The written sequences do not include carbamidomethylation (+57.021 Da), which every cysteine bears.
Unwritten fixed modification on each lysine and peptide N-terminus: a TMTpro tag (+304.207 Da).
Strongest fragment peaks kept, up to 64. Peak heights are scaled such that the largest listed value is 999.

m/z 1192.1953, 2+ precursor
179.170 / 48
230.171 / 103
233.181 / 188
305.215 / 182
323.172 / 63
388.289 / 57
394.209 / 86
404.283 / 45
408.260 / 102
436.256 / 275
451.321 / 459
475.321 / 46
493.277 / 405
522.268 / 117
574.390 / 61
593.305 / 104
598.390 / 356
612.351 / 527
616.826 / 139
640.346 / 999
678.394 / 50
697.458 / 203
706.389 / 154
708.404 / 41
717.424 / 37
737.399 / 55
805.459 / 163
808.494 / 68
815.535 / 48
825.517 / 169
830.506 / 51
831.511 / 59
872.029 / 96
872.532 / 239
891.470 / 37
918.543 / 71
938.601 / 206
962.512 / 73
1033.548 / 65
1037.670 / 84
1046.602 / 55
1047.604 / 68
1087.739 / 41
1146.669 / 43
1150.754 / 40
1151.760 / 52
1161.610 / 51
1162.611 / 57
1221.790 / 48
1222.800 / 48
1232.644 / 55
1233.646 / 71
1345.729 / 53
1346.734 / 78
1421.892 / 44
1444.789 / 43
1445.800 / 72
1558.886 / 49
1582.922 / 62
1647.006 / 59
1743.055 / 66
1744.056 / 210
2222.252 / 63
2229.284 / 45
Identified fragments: 451.32 -> y1 +K, 598.39 -> y2 +F, 697.46 -> y3 +V, 825.52 -> y4 +Q, 938.60 -> y5 +L, 1037.67 -> y6 +V, 1150.75 -> y7 +L, 1221.79 -> y8 +A, 1743.06 -> y14, 872.03 -> y14 2+, 436.26 -> b1 +M, 493.28 -> b2 +G, 640.35 -> b3 +F, 737.40 -> b4 +P, 891.47 -> b6 +PG, 962.51 -> b7 +A, 1033.55 -> b8 +A, 1161.61 -> b9 +Q, 1232.64 -> b10 +A, 1345.73 -> b11 +L, 1444.79 -> b12 +V, 808.49 -> y4-NH3, 408.26 -> a1, 612.35 -> a3, 323.17 -> int PPGA, 394.21 -> int PPGAA, 522.27 -> int PPGAAQ, 305.22 -> intact tag, 872.53 -> y14 2+ M+1, 1151.76 -> y7 M+1, 1162.61 -> b9 M+1, 1222.80 -> y8 M+1, 1233.65 -> b10 M+1, 1346.73 -> b11 M+1, 1445.80 -> b12 M+1, 1744.06 -> y14 M+1
Proposed sequence: MGFPPGAAQALVLQVFK as its M+1 isotope [probable, 90%]
Modified residues: only the fixed ones
Formula: C100[13C]14H182N22[15N]4O26S
Explained intensity: 74%
Protein match: NudC domain-containing protein 3 (NUDCD3, Q8IVD9)
Protein's organism: Homo sapiens
Precursor neutral mass: 2382.376 Da (M+1 peak)
Order taken from the database: P5-G6

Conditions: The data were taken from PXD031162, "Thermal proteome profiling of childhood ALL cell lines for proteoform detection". Organism(s): Homo sapiens. Conditions of this sample: material: cells; health: childhood B cell precursor acute lymphoblastic leukemia; extract: soluble protein after heat treatment; fraction: 56. The protease here was trypsin. These are HCD spectra acquired on Q Exactive HF.